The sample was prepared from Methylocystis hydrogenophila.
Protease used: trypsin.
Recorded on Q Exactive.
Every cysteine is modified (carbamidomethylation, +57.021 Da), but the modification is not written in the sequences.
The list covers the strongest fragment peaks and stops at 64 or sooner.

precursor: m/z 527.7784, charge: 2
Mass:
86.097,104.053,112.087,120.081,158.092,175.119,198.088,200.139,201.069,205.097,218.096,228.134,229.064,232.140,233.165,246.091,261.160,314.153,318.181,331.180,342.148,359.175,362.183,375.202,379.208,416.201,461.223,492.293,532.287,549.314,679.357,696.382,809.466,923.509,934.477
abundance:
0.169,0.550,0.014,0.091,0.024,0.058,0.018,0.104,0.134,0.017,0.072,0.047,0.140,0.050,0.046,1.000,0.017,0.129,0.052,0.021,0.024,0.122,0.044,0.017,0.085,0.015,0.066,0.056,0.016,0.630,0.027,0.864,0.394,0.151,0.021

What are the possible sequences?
{"MNIFGLFGR": 0.99}

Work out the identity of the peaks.
immonium L/I = 86.097, immonium M = 104.053, immonium R-NH3 = 112.087, immonium F = 120.081, y1-NH3 = 158.092, y1 = 175.119, int. NI-CO = 200.139, int. FG = 205.097, a2 = 218.096, int. NI = 228.134, b2-NH3 = 229.064, y2 = 232.140, int. IF-CO = 233.165, b2 = 246.091, int. IF = 261.160, int. IFG = 318.181, a3 = 331.180, b3-NH3 = 342.148, b3 = 359.175, y3-NH3 = 362.183, int. NIF = 375.202, y3 = 379.208, y4 = 492.293, y5-NH3 = 532.287, y5 = 549.314, y6-NH3 = 679.357, y6 = 696.382, y7 = 809.466, y8 = 923.509

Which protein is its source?
Cell division topological specificity factor (minE, A0ABX6EH56, Methylocystis rosea), residues 1 to 9.

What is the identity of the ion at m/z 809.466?
The peak at m/z 809.466 comes from y7, that is, the last 7 residues (IFGLFGR), charge 1+.

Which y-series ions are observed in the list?
y1, y2, y3, y4, y5, y6, y7 and y8.

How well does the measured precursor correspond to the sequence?
The error is -0.7 ppm, given a calculated m/z of 527.7788.